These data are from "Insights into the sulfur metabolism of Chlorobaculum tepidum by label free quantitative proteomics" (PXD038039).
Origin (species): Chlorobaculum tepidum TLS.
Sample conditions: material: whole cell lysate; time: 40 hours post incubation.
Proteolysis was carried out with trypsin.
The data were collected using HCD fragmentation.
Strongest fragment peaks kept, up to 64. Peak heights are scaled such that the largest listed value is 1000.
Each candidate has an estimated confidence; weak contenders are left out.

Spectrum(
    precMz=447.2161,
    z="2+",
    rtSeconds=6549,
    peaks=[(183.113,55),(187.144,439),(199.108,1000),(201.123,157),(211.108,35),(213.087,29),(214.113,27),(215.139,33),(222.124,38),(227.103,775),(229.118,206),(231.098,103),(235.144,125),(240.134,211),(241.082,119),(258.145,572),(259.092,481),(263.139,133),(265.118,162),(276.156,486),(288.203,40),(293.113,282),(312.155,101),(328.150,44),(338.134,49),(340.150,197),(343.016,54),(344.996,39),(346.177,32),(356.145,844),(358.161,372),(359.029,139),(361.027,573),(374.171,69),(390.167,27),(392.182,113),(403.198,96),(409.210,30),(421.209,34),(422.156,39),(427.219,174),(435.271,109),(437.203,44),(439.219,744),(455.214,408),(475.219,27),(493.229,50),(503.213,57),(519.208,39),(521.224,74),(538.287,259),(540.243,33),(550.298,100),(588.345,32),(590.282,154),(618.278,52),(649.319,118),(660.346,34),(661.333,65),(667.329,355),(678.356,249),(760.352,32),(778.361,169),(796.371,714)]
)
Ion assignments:
199.108 a2
356.145 b3
227.103 b2
439.219 y3
796.371 y6
258.145 y2-18
276.156 y2
259.092 int EE
455.214 b4
358.161 int EEV
667.329 y5
293.113 int YE
538.287 y4
229.118 int EV
340.150 int EEV-18
427.219 a4
778.361 y6-18
265.118 int YE-28
201.123 int EV-28
590.282 a5
263.139 int VY
235.144 int VY-28
241.082 int EE-18
649.319 y5-18
392.182 int EVY
231.098 int EE-28
521.224 int EEVY
374.171 int EVY-18
618.278 b5
338.134 b3-18
437.203 b4-18
328.150 a3
211.108 int EV-18
421.209 y3-18
First choice: PEEVYEK
Probability correct: 98%
Formula: C40H60N8O15 | Matched intensity: 77% | Protein's organism: Chlorobaculum tepidum | Measured neutral mass: 892.418 Da | Order not shown by the fragments: E6-K7